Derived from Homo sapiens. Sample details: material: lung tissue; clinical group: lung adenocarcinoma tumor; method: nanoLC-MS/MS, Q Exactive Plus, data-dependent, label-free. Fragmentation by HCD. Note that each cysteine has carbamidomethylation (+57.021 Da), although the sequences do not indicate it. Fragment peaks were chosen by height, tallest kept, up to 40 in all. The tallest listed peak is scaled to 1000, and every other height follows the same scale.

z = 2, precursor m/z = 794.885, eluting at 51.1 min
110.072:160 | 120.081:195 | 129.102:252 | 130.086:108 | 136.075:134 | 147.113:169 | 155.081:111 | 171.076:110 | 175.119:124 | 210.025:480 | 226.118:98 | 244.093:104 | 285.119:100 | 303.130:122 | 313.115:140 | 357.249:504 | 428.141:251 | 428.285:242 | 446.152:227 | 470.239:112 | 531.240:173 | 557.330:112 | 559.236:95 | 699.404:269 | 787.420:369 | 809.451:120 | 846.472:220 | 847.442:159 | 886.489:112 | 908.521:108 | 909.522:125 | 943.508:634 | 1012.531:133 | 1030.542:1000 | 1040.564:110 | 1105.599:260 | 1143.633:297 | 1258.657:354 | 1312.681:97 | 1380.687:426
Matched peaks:
- y1 +K, 147.11
- y3 +PL, 357.25
- y4 +A, 428.29
- y5 +E, 557.33
- y7 +TE, 787.42
- y8 +V, 886.49
- y9 +G, 943.51
- y10 +S, 1030.54
- y11 +L, 1143.63
- y12 +D, 1258.66
- b5, 446.15
- b6 +L, 559.24
- y1-H2O, 129.10
- y1-NH3, 130.09
- y10-H2O, 1012.53
- b4-H2O, 313.12
- b5-H2O, 428.14
- a6, 531.24
- N[Deamidated]GA internal, 244.09
Best hit: SN[Deamidated]GADLSGVTEEAPLK, probability 99%
Modified residues: deamidation on N2
Calculated monoisotopic mass: 1587.7628 Da
Explained intensity: 59%
Species: Homo sapiens
Order not shown by the fragments: S1-A4, T10-E11, P14-L15